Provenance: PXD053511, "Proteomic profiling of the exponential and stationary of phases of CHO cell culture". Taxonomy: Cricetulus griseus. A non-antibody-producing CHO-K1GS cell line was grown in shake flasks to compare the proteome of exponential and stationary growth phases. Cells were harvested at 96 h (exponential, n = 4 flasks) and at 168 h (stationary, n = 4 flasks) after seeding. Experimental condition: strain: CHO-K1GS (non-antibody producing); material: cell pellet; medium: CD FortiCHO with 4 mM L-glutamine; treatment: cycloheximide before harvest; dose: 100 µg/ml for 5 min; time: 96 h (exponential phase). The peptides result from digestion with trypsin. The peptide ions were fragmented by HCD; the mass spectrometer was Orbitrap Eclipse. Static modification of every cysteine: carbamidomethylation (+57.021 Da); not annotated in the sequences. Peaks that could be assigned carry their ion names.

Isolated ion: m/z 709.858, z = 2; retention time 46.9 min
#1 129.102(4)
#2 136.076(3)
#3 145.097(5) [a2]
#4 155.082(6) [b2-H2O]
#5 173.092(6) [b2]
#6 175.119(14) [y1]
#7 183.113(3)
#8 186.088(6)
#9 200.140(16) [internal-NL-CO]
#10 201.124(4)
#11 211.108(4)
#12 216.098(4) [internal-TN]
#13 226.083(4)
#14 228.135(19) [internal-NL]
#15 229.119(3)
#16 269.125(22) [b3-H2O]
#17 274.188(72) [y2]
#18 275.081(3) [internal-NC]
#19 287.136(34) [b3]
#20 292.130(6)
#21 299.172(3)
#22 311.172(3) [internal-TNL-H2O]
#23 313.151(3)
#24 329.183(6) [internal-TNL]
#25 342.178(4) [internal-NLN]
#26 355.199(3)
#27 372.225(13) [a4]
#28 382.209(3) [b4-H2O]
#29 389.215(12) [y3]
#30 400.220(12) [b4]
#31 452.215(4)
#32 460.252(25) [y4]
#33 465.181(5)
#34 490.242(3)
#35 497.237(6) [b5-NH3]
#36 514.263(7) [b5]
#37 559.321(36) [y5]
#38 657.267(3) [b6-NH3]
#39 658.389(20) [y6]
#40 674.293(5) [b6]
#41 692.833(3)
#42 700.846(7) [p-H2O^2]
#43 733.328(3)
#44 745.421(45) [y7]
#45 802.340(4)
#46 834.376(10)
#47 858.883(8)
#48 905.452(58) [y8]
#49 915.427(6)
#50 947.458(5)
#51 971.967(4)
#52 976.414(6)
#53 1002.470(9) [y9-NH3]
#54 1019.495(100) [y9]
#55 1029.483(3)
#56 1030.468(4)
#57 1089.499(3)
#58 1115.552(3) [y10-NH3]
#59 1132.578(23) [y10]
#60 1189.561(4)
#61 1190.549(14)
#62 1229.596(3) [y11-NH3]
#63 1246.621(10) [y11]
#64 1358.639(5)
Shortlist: {"ATNLNCSVVADVR": "99%"}
Chemical formula: C57H99N19O21S | Theoretical neutral mass: 1417.6984 Da | Intensity explained: 81% | Bonds covered: 11 of 12 | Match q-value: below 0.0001